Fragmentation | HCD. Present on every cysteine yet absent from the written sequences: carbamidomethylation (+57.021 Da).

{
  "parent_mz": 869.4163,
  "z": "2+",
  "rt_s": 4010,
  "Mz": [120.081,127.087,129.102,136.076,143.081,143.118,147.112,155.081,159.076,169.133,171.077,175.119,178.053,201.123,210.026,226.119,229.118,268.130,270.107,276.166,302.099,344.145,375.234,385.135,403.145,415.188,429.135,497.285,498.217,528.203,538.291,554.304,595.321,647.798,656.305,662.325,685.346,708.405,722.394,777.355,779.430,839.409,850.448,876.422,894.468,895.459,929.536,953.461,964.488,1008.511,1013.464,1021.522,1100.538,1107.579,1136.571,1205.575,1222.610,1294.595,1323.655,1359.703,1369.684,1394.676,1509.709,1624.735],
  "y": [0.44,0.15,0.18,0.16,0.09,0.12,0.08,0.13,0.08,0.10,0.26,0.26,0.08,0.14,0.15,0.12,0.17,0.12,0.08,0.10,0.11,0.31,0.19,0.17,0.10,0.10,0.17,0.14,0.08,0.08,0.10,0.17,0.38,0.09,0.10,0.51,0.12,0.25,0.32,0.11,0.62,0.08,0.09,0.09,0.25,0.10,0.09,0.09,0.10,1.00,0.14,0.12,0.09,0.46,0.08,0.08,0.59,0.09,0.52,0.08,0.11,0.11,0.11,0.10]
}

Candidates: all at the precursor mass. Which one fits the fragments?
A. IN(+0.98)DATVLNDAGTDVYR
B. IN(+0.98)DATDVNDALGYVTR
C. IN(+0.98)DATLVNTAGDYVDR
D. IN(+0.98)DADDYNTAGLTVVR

It is B, IN(+0.98)DATDVNDALGYVTR. Count the b and y ions that match: 10 for A, 20 for B, 10 for C and 9 for D.

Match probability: 0.99
Fragment annotation:
- 175.12: y1
- 276.17: y2
- 375.23: y3
- 538.29: y4
- 595.32: y5
- 708.41: y6
- 779.43: y7
- 894.47: y8
- 1008.51: y9
- 1107.58: y10
- 554.30: y10^2
- 1222.61: y11
- 1323.66: y12
- 662.33: y12^2
- 1394.68: y13
- 1509.71: y14
- 1624.74: y15
- 229.12: b2
- 344.15: b3
- 415.19: b4
- 1205.58: y11-NH3
- 498.22: b5-H2O
- 201.12: a2
- 302.10: internal N(+0.98)DA
- 403.15: internal N(+0.98)DAT
- 136.08: Imm-Y